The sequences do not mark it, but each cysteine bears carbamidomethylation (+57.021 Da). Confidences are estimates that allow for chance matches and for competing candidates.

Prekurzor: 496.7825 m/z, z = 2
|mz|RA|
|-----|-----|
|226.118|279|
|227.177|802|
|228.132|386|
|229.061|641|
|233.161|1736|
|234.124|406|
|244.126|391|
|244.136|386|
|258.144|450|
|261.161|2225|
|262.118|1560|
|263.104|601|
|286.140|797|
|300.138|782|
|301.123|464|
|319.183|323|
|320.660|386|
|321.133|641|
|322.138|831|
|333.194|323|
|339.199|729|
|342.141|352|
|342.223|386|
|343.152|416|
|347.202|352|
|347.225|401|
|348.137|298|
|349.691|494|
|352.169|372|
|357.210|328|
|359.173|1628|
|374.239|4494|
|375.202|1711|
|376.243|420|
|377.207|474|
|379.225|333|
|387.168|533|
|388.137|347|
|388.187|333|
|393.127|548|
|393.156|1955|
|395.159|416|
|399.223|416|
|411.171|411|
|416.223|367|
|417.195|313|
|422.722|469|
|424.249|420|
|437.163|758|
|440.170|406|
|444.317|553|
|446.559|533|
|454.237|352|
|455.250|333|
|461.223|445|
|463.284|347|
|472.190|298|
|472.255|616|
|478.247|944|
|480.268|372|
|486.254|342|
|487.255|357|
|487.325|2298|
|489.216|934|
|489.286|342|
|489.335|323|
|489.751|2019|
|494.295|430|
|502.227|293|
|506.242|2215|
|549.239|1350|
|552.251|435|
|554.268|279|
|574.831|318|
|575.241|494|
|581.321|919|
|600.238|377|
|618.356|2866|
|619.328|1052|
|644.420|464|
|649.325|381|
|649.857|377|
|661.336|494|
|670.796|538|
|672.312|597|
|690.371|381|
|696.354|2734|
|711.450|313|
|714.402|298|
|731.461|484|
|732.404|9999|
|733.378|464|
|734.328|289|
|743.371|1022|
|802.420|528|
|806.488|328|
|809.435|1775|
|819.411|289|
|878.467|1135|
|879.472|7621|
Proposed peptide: IFNMILNK
How sure: very strong
Formula: C46H77N11O11S
Monoisotopic mass: 991.5525 Da
Error: -2.0 ppm
Backbone bonds with an ion: 6 of 7
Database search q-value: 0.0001
Source protein: ATP-dependent bile acid permease (YBT1, P32386)
Position in protein: 1137-1144
Residues the ladder does not order: N7-K8
Fragment matches: 227.18 internal-IL, 228.13 internal-LN, 233.16 a2, 234.12 internal-FN-CO, 244.13 y2-NH3, 261.16 b2, 262.12 internal-FN, 347.20 a3, 357.21 y3-NH3, 359.17 internal-NMI, 374.24 y3, 375.20 b3, 393.16 internal-FNM, 472.26 internal-NMIL, 478.25 a4, 487.33 y4, 489.22 b4-NH3, 506.24 b4, 618.36 y5, 619.33 b5, 714.40 b6-H2O, 732.40 b6, 879.47 y7

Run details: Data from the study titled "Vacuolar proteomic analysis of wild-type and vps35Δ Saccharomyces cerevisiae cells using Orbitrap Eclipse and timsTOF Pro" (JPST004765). Species: Saccharomyces cerevisiae. Sample conditions: strain: BY4741; material: isolated vacuoles; genotype: vps35 deletion; time: stationary phase. Enzymatic digestion was performed using trypsin.